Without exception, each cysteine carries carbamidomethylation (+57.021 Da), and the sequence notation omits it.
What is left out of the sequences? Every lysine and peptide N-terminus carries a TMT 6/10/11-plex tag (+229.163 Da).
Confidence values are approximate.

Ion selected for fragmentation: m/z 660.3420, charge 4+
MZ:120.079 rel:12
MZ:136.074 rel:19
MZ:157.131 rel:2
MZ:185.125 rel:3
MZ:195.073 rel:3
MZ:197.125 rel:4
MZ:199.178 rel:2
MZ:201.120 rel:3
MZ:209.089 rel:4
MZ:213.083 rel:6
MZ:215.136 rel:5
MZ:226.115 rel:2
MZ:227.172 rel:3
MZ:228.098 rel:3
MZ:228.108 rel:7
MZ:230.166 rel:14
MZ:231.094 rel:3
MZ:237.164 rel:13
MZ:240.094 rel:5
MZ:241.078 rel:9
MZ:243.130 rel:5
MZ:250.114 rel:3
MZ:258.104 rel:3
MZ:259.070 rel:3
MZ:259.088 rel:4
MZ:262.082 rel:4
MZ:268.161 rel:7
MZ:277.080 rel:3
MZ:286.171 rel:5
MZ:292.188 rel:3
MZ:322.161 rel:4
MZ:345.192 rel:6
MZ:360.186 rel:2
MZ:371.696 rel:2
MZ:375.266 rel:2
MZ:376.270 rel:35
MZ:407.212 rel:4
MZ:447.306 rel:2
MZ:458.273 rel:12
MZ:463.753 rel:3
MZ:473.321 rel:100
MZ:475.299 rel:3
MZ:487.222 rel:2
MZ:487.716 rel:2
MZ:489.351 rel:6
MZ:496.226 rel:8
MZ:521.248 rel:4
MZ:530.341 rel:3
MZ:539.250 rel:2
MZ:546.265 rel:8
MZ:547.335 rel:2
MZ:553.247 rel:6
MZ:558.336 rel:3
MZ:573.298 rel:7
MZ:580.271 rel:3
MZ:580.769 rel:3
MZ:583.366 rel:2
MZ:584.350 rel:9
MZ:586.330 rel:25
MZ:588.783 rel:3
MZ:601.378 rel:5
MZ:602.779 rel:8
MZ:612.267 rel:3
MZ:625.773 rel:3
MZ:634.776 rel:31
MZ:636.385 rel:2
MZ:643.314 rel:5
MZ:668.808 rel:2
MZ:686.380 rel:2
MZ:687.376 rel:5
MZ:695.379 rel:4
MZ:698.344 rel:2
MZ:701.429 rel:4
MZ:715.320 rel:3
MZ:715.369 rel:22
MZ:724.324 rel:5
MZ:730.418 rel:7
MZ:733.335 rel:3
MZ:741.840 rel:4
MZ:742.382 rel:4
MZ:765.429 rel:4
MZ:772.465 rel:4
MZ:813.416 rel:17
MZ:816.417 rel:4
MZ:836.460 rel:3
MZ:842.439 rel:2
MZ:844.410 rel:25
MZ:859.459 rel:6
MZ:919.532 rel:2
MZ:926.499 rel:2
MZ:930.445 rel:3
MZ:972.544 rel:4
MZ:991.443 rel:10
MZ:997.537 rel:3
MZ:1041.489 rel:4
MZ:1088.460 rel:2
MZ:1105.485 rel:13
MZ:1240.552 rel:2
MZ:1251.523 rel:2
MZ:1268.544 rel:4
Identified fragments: 376.27 y1 +K, 473.32 y2 +P, 237.16 y2^2+, 601.38 y3 +Q, 730.42 y4 +E, 859.46 y5 +E, 972.54 y6 +I, 345.19 b1 +D, 458.27 b2 +L, 586.33 b3 +Q, 715.37 b4 +E, 844.41 b5 +E, 991.44 b6 +M[Oxidation], 1105.49 b7 +N, 1268.54 b8 +Y, 583.37 y3-H2O, 584.35 y3-NH3, 842.44 y5-NH3, 698.34 b4-NH3, 1041.49 b7-CH4SO, 1088.46 b7-NH3, 1251.52 b8-NH3, 558.34 a3, 687.38 a4, 816.42 a5, 1240.55 a8, 157.13 int. AI-CO, 185.13 int. AI, 197.13 int. IT-H2O, 199.18 int. II-CO, 215.14 int. IT, 226.12 int. QP, 227.17 int. II, 231.09 int. EE-CO, 240.09 int. QE-H2O, 241.08 int. EE-H2O, 243.13 int. IE, 258.10 int. QE, 259.07 int. EM[Oxidation]-H2O, 259.09 int. EE, 262.08 int. M[Oxidation]N, 268.16 int. ITA-H2O, 277.08 int. EM[Oxidation], 286.17 int. ITA, 136.07 immonium Y, 230.17 intact tag
Top hit: DLQEEM[Oxidation]NYITAIIEEQPK
Confidence: confident
Next best: nothing close
PTMs: oxidation on M6
Chemical formula: C110[13C]8H190N24[15N]2O39S
Precursor error: -8.5 ppm
Matched intensity: 64%
Bond coverage: 14 of 17
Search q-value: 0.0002
Protein: Protein farnesyltransferase/geranylgeranyltransferase type-1 subunit alpha (Fnta, Q61239)
Precursor neutral mass: 2637.339 Da
Residues the ladder does not order: I9-I12

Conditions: Organism(s): Mus musculus. Sample details: run type: fraction series; material: striatum; mixed conditions: vehicle + L-dopa and sitagliptin + L-dopa; fraction: fraction 09. Protease used: trypsin. These are HCD spectra acquired on Orbitrap Exploris 240.